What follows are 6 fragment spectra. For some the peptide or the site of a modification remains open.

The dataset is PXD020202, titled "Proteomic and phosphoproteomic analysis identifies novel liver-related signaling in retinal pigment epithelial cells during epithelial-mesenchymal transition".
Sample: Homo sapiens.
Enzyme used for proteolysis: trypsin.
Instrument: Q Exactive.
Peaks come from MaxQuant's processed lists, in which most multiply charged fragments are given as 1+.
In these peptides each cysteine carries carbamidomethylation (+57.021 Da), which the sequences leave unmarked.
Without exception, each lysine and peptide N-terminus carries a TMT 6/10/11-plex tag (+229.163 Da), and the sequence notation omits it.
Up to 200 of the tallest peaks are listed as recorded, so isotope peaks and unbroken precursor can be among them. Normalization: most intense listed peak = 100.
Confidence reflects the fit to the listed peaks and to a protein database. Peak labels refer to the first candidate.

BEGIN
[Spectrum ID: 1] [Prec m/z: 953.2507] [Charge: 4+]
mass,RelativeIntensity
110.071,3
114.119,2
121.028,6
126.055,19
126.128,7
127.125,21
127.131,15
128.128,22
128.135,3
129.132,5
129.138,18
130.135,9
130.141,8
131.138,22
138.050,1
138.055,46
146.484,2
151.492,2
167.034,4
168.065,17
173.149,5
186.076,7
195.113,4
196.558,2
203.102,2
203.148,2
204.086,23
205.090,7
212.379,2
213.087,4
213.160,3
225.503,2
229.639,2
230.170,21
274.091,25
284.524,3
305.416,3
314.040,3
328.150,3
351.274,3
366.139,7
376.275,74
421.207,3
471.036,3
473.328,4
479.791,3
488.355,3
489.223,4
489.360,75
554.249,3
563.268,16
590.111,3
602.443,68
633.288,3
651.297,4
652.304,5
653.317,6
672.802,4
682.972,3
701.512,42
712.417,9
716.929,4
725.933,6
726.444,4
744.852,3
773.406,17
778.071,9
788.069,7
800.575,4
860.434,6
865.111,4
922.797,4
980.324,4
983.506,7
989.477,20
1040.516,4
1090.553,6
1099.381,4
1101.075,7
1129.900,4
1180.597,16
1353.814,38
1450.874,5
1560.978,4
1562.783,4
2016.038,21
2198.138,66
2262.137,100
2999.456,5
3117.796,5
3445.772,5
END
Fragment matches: 376.275 y1, 489.360 y2, 602.443 y3, 701.512 y4, 800.575 y5, 1353.814 y10, 1450.874 y11, 725.933 y11(2+), 563.268 b3, 773.406 b5, 860.434 b6, 989.477 b7, 1040.516 b15(2+), 716.929 y11-H2O(2+), 2016.038 b15-CH4SO, 2262.137 b17-H3PO4, 195.113 internal PP, 213.160 internal VL, 328.150 internal PET, 421.207 internal PPPE, 651.297 internal PPPETE, 653.317 internal PPETEV, 230.170 tag ion, 126.128 tag reporter, 127.125 tag reporter, 127.131 tag reporter, 128.128 tag reporter, 128.135 tag reporter, 129.132 tag reporter, 129.138 tag reporter, 130.135 tag reporter, 130.141 tag reporter, 131.138 tag reporter
Best candidate: DMSPLSETEM(ox)ALGKDVT(ph)PPPETEVVLIK (90%)
Calculated monoisotopic mass: 3808.9740 Da
Precursor error: -0.1 ppm
Backbone bonds with an ion: 12 of 27
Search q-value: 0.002
Observed mass: 3808.974 Da
Residues whose order the peaks leave open: D1-S3, P4-L5, T8-D15, V16-T17, P19-E23

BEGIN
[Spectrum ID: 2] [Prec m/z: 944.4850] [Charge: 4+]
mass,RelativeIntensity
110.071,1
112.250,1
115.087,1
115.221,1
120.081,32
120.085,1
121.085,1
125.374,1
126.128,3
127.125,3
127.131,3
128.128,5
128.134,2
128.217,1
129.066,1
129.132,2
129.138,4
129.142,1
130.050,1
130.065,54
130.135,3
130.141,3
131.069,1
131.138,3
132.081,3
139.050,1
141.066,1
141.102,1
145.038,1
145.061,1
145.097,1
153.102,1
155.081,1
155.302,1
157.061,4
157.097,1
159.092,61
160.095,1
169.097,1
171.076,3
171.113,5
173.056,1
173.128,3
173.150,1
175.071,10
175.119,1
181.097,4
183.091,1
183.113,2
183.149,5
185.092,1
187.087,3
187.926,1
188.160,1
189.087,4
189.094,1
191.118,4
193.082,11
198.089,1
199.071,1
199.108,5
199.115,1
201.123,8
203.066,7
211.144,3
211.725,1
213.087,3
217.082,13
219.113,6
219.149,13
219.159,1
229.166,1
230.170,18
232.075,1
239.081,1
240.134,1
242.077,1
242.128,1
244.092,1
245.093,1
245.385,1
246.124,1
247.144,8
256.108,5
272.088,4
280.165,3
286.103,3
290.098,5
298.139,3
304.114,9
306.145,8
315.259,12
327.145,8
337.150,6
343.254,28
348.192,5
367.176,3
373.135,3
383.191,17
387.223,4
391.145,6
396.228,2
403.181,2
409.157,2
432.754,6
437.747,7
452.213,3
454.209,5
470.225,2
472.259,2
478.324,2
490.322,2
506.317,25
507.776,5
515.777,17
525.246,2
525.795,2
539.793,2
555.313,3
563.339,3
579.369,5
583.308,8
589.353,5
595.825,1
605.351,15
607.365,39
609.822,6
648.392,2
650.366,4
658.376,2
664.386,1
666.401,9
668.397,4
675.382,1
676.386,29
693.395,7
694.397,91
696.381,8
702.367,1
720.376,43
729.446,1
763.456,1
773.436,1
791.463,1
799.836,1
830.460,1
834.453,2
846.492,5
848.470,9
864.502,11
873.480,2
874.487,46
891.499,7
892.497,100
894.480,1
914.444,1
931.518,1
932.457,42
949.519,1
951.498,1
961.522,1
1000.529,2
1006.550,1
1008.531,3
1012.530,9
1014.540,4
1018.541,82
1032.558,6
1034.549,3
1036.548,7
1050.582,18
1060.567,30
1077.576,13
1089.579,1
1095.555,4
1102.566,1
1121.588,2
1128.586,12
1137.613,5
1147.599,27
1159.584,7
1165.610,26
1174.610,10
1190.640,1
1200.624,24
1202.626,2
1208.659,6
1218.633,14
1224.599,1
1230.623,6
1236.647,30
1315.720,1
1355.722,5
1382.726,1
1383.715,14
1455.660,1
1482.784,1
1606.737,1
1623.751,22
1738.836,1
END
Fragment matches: 175.119 y1, 696.381 y6, 894.480 y8, 951.498 y9, 1008.531 y10, 1095.555 y11, 1224.599 y12, 1455.660 y14, 1623.751 y16, 343.254 b1, 490.322 b2, 605.351 b3, 720.376 b4, 932.457 b6, 1102.566 b8, 1159.584 b9, 1230.623 b10, 1606.737 y16-NH3, 702.367 b4-H2O, 914.444 b6-H2O, 315.259 a1, 1202.626 a10, 110.071 imm H, 120.081 imm F, 230.170 tag ion, 126.128 tag reporter, 127.125 tag reporter, 127.131 tag reporter, 128.128 tag reporter, 128.134 tag reporter, 129.132 tag reporter, 129.138 tag reporter, 129.142 tag reporter, 130.135 tag reporter, 130.141 tag reporter, 131.138 tag reporter, 121.085 imm F+i
Best candidate: LFDDPDLGGAIPLGDSLLLPAACESGGPTPSLSHR (90%)
Calculated monoisotopic mass: 3773.9137 Da
Precursor error: -0.8 ppm
Backbone bonds with an ion: 17 of 34
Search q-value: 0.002
Observed mass: 3773.911 Da
Residues whose order the peaks leave open: P5-D6, L7-G8, I11-L19, P20-A21, A22-C23, P28-T29, P30-H34

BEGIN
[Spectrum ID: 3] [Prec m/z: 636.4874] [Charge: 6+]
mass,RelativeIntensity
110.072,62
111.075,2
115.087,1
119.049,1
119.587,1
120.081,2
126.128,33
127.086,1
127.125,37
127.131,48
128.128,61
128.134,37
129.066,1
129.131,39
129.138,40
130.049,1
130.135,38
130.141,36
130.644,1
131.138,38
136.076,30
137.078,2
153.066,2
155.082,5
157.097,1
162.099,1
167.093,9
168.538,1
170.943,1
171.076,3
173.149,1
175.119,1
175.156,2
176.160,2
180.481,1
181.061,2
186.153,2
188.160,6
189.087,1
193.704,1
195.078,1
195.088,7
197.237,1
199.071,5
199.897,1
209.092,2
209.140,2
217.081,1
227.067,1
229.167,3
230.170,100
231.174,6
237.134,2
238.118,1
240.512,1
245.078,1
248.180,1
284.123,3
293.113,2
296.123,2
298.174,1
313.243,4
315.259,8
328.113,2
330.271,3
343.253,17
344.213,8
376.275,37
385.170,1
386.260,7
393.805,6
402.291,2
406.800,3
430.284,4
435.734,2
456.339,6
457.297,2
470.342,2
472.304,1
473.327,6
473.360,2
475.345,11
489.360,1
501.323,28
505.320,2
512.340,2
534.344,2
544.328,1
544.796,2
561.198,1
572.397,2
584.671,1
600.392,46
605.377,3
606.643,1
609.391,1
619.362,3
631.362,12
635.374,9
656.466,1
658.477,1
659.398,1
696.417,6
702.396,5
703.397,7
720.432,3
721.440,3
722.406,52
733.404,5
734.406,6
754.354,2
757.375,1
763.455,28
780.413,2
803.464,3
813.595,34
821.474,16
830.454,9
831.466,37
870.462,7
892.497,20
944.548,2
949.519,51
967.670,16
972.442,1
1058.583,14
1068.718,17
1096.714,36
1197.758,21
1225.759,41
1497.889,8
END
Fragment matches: 619.362 y3, 733.404 y4, 870.462 y5, 435.734 y5(2+), 722.406 y8(2+), 343.253 b1, 456.339 b2, 813.595 b3, 967.670 b5, 1096.714 b6, 1225.759 b7, 245.078 y2-NH3, 696.417 b9-H3PO4(2+), 315.259 a1, 1068.718 a6, 1197.758 a7, 284.123 internal PGE, 512.340 internal KPG, 110.072 imm H, 136.076 imm Y, 230.170 tag ion, 126.128 tag reporter, 127.125 tag reporter, 127.131 tag reporter, 128.128 tag reporter, 128.134 tag reporter, 129.131 tag reporter, 129.138 tag reporter, 130.135 tag reporter, 130.141 tag reporter, 131.138 tag reporter, 111.075 imm H+i, 137.078 imm Y+i, 231.174 tag ion+i
Best candidate: LLKPGEEPS(ph)EYTDEEDTKDHNKQD (65%); else LLKPGEEPSEYT(ph)DEEDTKDHNKQD (10%); else LLKPGEEPSEY(ph)TDEEDTKDHNKQD (10%)
Positional isomers that this scan does not fully resolve.
Observed mass: 3812.881 Da

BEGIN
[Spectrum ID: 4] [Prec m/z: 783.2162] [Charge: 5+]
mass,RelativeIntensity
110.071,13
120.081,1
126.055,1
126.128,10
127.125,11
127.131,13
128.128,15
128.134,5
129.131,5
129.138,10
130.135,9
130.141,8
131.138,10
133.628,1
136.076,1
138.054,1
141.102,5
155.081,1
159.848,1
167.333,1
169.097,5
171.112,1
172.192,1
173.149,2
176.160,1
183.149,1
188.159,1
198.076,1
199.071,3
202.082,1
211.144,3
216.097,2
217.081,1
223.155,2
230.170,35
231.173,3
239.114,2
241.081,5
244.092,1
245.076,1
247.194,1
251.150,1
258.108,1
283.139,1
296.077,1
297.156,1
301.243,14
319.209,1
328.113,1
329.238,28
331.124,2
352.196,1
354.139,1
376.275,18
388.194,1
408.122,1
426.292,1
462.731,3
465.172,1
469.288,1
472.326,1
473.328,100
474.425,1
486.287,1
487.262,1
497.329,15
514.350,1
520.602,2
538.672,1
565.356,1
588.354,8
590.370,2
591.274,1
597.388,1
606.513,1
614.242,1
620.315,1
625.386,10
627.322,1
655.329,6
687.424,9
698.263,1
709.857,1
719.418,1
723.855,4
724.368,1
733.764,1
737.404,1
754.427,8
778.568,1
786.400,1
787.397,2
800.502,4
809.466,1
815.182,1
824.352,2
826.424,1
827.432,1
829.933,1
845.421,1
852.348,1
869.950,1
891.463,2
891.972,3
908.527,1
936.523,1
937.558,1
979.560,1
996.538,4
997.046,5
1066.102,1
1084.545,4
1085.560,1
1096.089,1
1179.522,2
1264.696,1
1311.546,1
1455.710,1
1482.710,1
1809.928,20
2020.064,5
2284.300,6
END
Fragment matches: 376.275 y1, 473.328 y2, 588.354 y3, 687.424 y4, 800.502 y5, 937.558 y6, 469.288 y6(2+), 826.424 y13(2+), 329.238 b1, 426.292 b2, 497.329 b3, 625.386 b4, 754.427 b5, 1084.545 b8, 869.950 b15(2+), 1809.928 b16, 2020.064 b18, 737.404 b5-NH3, 301.243 a1, 597.388 a4, 141.102 internal PA-CO, 169.097 internal PA, 171.112 internal IG, 183.149 internal PL-CO, 199.071 internal ES-H2O, 202.082 internal NS, 211.144 internal PL, 216.097 internal SQ, 217.081 internal ES, 223.155 internal HL-CO, 239.114 internal TH, 244.092 internal QD, 245.076 internal ED, 251.150 internal HL, 258.108 internal QE, 283.139 internal PAN, 297.156 internal PAQ, 331.124 internal SQD, 352.196 internal THL, 354.139 internal DTH, 388.194 internal SGSR, 614.242 internal PANSED, 110.071 imm H, 230.170 tag ion, 126.128 tag reporter, 127.125 tag reporter, 127.131 tag reporter, 128.128 tag reporter, 128.134 tag reporter, 129.131 tag reporter, 129.138 tag reporter, 130.135 tag reporter, 130.141 tag reporter, 131.138 tag reporter, 231.173 tag ion+i
Best candidate: VPAQESQDVSGSRPAAPLIGAPANSEDTHLVDPK (90%)
Calculated monoisotopic mass: 3911.0431 Da
Precursor error: +0.4 ppm
Backbone bonds with an ion: 16 of 33
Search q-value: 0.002
Observed mass: 3911.045 Da
Residues whose order the peaks leave open: S6-D8, V9-A15, P17-L18, I19-A21, P22-T28

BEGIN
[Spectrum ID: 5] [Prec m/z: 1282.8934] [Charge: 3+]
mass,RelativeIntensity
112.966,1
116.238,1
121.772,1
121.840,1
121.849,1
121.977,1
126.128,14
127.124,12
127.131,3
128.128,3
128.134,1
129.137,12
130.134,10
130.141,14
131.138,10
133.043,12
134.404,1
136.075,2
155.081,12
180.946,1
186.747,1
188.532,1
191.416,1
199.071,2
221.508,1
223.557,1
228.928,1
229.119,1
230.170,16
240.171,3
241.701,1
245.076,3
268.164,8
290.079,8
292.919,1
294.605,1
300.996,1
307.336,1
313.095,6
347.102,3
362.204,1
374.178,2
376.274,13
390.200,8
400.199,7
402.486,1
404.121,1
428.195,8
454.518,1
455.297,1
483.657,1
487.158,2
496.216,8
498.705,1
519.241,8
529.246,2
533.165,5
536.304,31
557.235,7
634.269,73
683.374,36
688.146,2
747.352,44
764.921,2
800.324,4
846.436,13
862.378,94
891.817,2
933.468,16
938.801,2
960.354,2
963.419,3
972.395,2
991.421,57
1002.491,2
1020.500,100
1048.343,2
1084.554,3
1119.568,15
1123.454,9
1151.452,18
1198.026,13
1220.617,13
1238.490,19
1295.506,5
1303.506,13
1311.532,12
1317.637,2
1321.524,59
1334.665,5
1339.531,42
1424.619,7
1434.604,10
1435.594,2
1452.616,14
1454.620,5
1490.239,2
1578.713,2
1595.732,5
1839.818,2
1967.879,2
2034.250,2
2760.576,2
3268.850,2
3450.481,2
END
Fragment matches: 376.274 y1, 536.304 y2, 683.374 y3, 846.436 y4, 933.468 y5, 1020.500 y6, 1119.568 y7, 1220.617 y8, 1334.665 y9, 1595.732 y11, 1967.879 y15, 1198.026 y19(2+), 390.200 b1, 519.241 b2, 634.269 b3, 747.352 b4, 862.378 b5, 991.421 b6, 1151.452 b7, 1238.490 b8, 1339.531 b9, 1452.616 b10, 1002.491 y6-H2O, 1317.637 y9-NH3, 1578.713 y11-NH3, 1321.524 b9-H2O, 1434.604 b10-H2O, 362.204 a1, 1123.454 a7, 1311.532 a9, 1424.619 a10, 155.081 internal PG, 229.119 internal DI, 245.076 internal ED, 268.164 internal IPG, 290.079 internal EC, 347.102 internal CEG, 404.121 internal CEGG, 428.195 internal PGIC, 557.235 internal PGICE, 133.043 imm C(cam), 136.075 imm Y, 230.170 tag ion, 126.128 tag reporter, 127.124 tag reporter, 127.131 tag reporter, 128.128 tag reporter, 128.134 tag reporter, 129.137 tag reporter, 130.134 tag reporter, 130.141 tag reporter, 131.138 tag reporter
Best candidate: CEDIDECSTIPGICEGGECTNTVSSYFCK (99%)
Calculated monoisotopic mass: 3845.6604 Da
Precursor error: -0.5 ppm
Backbone bonds with an ion: 21 of 28
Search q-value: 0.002
Observed mass: 3845.658 Da
Residues whose order the peaks leave open: P11-C14, E15-E18, C19-T20

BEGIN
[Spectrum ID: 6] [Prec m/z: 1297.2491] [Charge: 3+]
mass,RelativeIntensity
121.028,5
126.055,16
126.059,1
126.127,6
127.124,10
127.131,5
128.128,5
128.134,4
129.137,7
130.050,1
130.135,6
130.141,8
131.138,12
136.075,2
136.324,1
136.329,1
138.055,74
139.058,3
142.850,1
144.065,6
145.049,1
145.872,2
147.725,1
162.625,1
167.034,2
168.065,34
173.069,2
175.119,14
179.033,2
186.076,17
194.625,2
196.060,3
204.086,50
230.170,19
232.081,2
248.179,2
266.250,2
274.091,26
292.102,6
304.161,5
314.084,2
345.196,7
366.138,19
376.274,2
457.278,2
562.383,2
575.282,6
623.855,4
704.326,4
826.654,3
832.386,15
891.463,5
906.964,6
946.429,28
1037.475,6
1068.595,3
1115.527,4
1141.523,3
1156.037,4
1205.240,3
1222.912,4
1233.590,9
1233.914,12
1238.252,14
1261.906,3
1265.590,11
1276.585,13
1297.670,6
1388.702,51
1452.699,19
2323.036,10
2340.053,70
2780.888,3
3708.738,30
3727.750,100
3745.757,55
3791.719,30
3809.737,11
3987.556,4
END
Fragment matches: 175.119 y1, 304.161 y2, 1141.523 y9, 1452.699 y12, 345.196 b1, 575.282 b3, 704.326 b4, 832.386 b5, 946.429 b6, 1388.702 y12-CH4SO, 2340.053 b18-H3PO4, 136.075 imm Y, 230.170 tag ion, 126.127 tag reporter, 127.124 tag reporter, 127.131 tag reporter, 128.128 tag reporter, 128.134 tag reporter, 129.137 tag reporter, 130.135 tag reporter, 130.141 tag reporter, 131.138 tag reporter
Best candidate: DTEEQNPETVNWEDRPST(ph)PTILGYEVM(ox)EER (70%); else DTEEQNPETVNWEDRPS(ph)TPTILGYEVM(ox)EER (10%); else DTEEQNPET(ph)VNWEDRPSTPTILGYEVM(ox)EER (10%)
Positional isomers that this scan does not fully resolve.
Observed mass: 3888.725 Da